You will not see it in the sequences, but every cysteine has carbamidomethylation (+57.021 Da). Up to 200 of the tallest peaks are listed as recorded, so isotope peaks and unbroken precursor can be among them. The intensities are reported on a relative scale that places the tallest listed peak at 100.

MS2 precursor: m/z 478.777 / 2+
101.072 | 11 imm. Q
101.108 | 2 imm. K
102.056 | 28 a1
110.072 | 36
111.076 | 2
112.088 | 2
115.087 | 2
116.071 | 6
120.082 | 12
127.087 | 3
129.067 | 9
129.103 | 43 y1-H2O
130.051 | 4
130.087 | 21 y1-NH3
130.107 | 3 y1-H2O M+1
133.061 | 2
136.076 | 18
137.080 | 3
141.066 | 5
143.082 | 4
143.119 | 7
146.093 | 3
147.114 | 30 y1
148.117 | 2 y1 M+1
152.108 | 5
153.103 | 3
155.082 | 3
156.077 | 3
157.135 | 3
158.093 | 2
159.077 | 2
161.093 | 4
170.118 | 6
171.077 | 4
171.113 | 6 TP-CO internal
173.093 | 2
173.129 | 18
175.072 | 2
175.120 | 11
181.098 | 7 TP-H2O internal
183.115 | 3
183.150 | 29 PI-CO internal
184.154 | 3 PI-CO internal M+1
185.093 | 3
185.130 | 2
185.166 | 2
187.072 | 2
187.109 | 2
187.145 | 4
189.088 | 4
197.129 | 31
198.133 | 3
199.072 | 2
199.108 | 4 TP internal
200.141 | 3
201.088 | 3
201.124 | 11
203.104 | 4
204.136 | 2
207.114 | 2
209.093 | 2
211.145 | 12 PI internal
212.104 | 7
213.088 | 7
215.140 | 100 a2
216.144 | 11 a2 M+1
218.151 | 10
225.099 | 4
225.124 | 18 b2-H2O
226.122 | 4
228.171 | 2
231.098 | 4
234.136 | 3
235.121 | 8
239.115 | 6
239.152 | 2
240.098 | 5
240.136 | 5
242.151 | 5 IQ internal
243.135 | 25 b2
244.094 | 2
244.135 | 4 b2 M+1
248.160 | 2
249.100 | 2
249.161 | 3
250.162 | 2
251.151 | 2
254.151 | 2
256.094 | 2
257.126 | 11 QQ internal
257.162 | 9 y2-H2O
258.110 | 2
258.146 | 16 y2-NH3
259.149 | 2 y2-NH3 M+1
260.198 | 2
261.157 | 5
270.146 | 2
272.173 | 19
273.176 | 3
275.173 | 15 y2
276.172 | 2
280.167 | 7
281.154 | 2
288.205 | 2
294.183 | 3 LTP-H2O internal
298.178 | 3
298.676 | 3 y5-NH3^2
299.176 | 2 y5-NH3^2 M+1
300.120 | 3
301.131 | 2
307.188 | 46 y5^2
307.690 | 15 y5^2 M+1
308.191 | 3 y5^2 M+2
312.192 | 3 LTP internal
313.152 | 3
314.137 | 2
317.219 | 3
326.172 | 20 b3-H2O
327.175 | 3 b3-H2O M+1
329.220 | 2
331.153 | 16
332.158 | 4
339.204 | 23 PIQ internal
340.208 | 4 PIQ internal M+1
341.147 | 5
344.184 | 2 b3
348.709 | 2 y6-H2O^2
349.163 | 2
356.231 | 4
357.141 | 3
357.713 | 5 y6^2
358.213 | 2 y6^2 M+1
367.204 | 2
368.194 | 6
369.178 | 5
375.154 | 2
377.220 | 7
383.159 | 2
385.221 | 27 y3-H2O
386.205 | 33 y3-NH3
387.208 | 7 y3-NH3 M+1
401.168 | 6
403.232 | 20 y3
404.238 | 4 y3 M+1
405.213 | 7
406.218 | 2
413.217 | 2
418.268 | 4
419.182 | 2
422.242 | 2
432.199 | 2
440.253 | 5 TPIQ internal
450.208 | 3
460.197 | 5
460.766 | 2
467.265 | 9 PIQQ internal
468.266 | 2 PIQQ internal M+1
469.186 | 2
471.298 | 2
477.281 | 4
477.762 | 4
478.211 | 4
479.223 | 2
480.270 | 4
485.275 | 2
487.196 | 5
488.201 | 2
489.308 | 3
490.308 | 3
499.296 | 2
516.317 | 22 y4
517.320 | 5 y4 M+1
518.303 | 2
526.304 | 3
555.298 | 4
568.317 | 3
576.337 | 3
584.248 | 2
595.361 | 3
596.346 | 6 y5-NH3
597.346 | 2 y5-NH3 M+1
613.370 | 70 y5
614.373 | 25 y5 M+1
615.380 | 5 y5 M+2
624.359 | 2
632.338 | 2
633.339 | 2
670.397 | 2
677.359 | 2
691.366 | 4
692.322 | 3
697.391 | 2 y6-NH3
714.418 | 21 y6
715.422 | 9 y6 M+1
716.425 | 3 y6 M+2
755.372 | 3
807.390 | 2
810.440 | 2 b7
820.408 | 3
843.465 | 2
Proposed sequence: ELTPIQQK, firm
Formula: C42H73N11O14
Calculated monoisotopic mass: 955.5338 Da
Cleavages seen: 6 of 7
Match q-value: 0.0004
Source protein: ATP-dependent RNA helicase MSS116, mitochondrial (MSS116, Q5APM7)
Location: 109-116
Order taken from the database: E1-L2

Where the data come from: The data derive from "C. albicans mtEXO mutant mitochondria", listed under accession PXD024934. Derived from Candida albicans. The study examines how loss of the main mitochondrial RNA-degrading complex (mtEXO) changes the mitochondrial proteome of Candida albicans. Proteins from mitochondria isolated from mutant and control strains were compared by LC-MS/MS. The protease used was trypsin. Data were collected with HCD fragmentation on LTQ Orbitrap Elite.